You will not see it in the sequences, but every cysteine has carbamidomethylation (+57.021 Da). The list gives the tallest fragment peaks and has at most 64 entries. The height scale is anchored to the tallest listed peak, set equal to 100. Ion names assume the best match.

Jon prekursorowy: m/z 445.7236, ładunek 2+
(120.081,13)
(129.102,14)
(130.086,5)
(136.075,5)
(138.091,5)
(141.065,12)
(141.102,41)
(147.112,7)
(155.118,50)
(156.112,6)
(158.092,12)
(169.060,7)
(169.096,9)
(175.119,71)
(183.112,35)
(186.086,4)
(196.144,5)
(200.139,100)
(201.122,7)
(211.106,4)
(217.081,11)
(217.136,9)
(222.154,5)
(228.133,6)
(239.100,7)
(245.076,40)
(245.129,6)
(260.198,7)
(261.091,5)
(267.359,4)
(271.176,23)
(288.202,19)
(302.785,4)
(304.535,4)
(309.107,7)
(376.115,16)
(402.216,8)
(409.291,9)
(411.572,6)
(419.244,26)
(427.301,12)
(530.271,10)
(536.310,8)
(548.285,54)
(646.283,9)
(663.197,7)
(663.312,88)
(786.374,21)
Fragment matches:
ion	m/z
y1 +R	175.119
y2 +I	288.202
y3 +M	419.244
y4 +E	548.285
y5 +D	663.312
b2 +NI	228.133
y1-NH3	158.092
y2-NH3	271.176
y3-NH3	402.216
y4-H2O	530.271
y5-NH3	646.283
b2-NH3	211.106
a2	200.139
int. DE-CO	217.081
int. DE	245.076
int. EM	261.091
int. DEM	376.115
Candidate sequences:
* NIDEMIR (0.99)
Modifications: none
Mass error: -0.1 ppm
Intensity explained: 59%
Bonds covered: 5 of 6
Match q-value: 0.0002
From protein: Thioredoxin peroxidase (ahpC, B4EU10)
Location: 150-156
Species: Proteus mirabilis
Residues the ladder does not order: N1-I2

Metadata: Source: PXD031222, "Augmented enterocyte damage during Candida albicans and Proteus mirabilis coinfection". Species listed for the study: Candida albicans and Proteus mirabilis HI4320. Conditions of this sample: strain: HI4320; medium: KBM cell culture medium; treatment: none (unconditioned medium); time: 5 h. Proteins were cut into peptides with trypsin. Acquisition instrument: Q Exactive HF.